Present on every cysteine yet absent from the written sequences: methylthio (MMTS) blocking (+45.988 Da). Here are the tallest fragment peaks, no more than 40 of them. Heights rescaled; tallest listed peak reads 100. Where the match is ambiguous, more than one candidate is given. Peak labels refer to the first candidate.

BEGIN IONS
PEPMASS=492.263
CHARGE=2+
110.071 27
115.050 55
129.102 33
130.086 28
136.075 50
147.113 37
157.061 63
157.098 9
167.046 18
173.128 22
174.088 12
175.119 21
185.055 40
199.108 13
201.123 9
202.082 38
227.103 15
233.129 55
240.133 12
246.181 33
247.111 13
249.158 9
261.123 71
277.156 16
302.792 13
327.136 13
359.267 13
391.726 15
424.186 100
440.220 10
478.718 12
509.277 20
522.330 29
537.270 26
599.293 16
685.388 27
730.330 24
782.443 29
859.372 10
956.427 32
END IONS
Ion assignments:
y1 147.113
y2 246.181
y3 359.267
y4 522.330
y5 685.388
y6 782.443
y6++ 391.726
b2 202.082
y1-H2O 129.102
y1-NH3 130.086
b2-NH3 185.055
a2 174.088
int. PYY 424.186
int. YYI 440.220
int. PYYI 537.270
Y immonium 136.075
Sequences that fit:
  SNPYYIVK [99%]
Chemical formula: C47H70N10O13
Theoretical neutral mass: 982.5124 Da
Share of listed intensity explained: 48%
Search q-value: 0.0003
From protein: Structural maintenance of chromosomes protein 3 (SMC3, Q9UQE7)

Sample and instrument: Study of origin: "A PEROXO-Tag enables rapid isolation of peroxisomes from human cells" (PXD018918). Organism of origin: Homo sapiens. The proteins underwent trypsin digestion. Instrument used: Q Exactive HF-X.